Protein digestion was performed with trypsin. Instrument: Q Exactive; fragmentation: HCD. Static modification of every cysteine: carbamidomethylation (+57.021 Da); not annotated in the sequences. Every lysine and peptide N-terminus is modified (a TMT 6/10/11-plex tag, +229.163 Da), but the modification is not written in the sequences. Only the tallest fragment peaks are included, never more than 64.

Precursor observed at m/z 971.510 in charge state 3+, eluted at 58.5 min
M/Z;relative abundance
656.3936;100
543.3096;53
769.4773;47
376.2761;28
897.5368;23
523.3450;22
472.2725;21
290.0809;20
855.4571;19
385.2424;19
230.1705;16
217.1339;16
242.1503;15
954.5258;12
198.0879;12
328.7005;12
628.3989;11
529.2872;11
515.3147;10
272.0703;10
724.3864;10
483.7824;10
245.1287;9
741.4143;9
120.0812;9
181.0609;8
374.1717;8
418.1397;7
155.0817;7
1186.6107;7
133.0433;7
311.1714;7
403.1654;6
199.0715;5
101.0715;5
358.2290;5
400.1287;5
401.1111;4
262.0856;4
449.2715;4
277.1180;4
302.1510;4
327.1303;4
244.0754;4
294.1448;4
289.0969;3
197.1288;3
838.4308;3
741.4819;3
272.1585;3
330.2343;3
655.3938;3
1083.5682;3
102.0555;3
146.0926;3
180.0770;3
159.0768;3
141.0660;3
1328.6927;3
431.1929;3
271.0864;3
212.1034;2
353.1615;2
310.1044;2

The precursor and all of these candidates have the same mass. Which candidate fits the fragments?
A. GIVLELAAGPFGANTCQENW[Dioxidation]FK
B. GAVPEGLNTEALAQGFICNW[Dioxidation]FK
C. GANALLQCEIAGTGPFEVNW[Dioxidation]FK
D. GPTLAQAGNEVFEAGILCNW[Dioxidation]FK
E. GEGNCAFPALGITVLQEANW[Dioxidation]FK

C (GANALLQCEIAGTGPFEVNW[Dioxidation]FK). Matched b and y fragment ions: 5 for A, 5 for B, 13 for C, 4 for D and 4 for E.

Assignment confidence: probable
Peak annotations: imm(Q) at 101.0715; imm(E) at 102.0555; imm(F) at 120.0812; imm(C(cam)) at 133.0433; internal GT-H2O at 141.0660; internal GP at 155.0817; internal GT at 159.0768; internal PF-CO at 217.1339; whole tag at 230.1705; internal LQ at 242.1503; internal PF at 245.1287; internal CE-CO at 262.0856; internal CE-H2O at 272.0703; internal FE at 277.1180; internal QC at 289.0969; internal CE at 290.0809; internal GPF at 302.1510; a2+ at 330.2343; b2+ at 358.2290; internal PFE at 374.1717; y1+ at 376.2761; internal QCE-H2O at 400.1287; internal CEI at 403.1654; internal QCE at 418.1397; internal GPFE at 431.1929; b3+ at 472.2725; a4+ at 515.3147; y2+ at 523.3450; b4+ at 543.3096; a5+ at 628.3989; b5+ at 656.3936; y3-NH3+ at 724.3864; y3+ at 741.4143; a6+ at 741.4819; b6+ at 769.4773; y4-NH3+ at 838.4308; y4+ at 855.4571; b7+ at 897.5368; y5+ at 954.5258; y6+ at 1083.5682; b9+ at 1186.6107